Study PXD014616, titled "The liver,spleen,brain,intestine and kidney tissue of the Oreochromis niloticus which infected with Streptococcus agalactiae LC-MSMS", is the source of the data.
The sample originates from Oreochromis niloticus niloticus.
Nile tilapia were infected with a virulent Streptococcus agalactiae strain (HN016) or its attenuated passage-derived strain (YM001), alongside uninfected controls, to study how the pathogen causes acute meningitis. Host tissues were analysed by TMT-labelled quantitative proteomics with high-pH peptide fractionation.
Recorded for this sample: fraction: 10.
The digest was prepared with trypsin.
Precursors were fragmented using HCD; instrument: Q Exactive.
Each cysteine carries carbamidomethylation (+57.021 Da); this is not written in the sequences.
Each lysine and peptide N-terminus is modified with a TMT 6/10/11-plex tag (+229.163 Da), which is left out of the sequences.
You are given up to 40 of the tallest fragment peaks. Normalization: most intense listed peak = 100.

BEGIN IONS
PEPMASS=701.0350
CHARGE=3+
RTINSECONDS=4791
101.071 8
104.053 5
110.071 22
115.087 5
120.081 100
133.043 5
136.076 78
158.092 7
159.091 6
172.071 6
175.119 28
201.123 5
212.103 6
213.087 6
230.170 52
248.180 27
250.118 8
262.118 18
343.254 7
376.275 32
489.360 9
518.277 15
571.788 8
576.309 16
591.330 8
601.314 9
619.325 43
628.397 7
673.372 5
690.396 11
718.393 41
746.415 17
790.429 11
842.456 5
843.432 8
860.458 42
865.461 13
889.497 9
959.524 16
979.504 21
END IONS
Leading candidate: SSNTVFNYVNGISNSLR
Match confidence: 99%
Mods: only the fixed ones; Calculated mass: 2100.0803 Da; Cleavages seen: 10 of 16; Measured neutral mass: 2100.083 Da; Stretches of unproven order: S1-N3, G11-I12, S13-L16
Peak labels: 120.081 -> F immonium, 136.076 -> Y immonium, 158.092 -> y1-NH3, 172.071 -> internal NG, 175.119 -> y1, 201.123 -> internal TV, 230.170 -> whole tag, 262.118 -> internal FN, 518.277 -> b3, 576.309 -> y5, 591.330 -> a4, 601.314 -> b4-H2O, 619.325 -> b4, 690.396 -> a5, 718.393 -> b5, 746.415 -> y7, 843.432 -> y8-NH3, 860.458 -> y8, 865.461 -> b6, 959.524 -> y9, 979.504 -> b7